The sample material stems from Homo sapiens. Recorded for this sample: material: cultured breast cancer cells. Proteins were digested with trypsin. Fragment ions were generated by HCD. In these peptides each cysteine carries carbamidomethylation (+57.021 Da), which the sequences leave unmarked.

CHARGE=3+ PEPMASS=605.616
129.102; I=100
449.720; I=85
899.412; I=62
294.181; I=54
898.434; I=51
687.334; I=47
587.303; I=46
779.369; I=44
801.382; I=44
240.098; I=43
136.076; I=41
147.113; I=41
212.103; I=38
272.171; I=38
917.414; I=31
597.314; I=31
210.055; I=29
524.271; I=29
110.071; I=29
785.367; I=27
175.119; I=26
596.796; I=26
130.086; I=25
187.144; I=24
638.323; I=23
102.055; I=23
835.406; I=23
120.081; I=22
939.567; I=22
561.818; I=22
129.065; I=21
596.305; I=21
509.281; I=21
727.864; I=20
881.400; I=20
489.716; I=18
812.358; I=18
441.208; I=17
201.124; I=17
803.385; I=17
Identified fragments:
147.11,y1
294.18,y2
524.27,y4
687.33,y5
801.38,y6
898.43,y7
449.72,y7 2+
779.37,y12 2+
917.41,b7
129.10,y1-H2O
130.09,y1-NH3
881.40,y7-NH3
441.21,y7-NH3 2+
240.10,b2-H2O
509.28,b4-H2O
638.32,b5-H2O
785.37,b6-H2O
899.41,b7-H2O
102.06,a1
212.10,internal-NP
120.08,immonium F
136.08,immonium Y
Shortlist:
1. EQIREM[Oxidation]NPNYTEFK | high, 99%
Calculated monoisotopic mass: 1813.8305 Da | Share of listed intensity explained: 67% | Bond coverage: 7 of 13 | Order taken from the database: E1-Q2, I3-N7, T11-E12